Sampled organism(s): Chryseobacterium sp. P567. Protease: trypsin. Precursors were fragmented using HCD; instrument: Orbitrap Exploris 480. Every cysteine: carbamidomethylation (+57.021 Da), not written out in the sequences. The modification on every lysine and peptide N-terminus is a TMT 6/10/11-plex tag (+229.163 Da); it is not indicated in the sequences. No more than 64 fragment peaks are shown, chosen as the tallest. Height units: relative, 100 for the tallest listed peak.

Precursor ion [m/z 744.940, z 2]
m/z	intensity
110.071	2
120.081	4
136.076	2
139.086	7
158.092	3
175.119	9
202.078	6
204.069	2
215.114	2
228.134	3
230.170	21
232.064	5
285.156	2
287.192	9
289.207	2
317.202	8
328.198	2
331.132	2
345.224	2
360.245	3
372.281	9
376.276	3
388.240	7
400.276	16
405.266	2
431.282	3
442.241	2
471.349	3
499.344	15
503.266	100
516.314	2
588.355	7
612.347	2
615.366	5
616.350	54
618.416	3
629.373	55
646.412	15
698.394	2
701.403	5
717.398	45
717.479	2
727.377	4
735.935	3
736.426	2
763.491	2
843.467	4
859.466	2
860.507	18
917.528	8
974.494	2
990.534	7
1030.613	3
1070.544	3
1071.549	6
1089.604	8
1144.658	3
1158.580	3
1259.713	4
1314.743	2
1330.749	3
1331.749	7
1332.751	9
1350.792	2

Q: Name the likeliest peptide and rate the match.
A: GIVFVN[Deamidated]GINLGR 99%

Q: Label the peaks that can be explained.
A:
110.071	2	?
120.081	4	F immonium
136.076	2	?
139.086	7	?
158.092	3	y(1)-17
175.119	9	y(1)
202.078	6	?
204.069	2	?
215.114	2	y(2)-17
228.134	3	?
230.170	21	intact tag
232.064	5	?
285.156	2	internal-GIN
287.192	9	b(1)
289.207	2	?
317.202	8	?
328.198	2	y(3)-17
331.132	2	?
345.224	2	y(3)
360.245	3	?
372.281	9	a(2)
376.276	3	?
388.240	7	?
400.276	16	b(2)
405.266	2	?
431.282	3	?
442.241	2	y(4)-17
471.349	3	a(3)
499.344	15	b(3)
503.266	100	?
516.314	2	?
588.355	7	?
612.347	2	y(6)-17
615.366	5	?
616.350	54	?
618.416	3	a(4)
629.373	55	y(6)
646.412	15	b(4)
698.394	2	?
701.403	5	?
717.398	45	?
717.479	2	?
727.377	4	y(7)-17
735.935	3	precursor-18^2
736.426	2	precursor-17^2
763.491	2	?
843.467	4	y(8)
859.466	2	?
860.507	18	b(6)
917.528	8	b(7)
974.494	2	?
990.534	7	y(9)
1030.613	3	b(8)
1070.544	3	?
1071.549	6	?
1089.604	8	y(10)
1144.658	3	b(9)
1158.580	3	?
1259.713	4	?
1314.743	2	?
1330.749	3	?
1331.749	7	?
1332.751	9	?
1350.792	2	?

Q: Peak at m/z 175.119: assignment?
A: The signal at m/z 175.119 corresponds to y(1), namely the last residue (R), charge 1+.

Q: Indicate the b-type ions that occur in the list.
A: b1, b2, b3, b4, b6, b7, b8 and b9.

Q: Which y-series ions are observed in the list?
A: y1, y3, y6, y8, y9 and y10.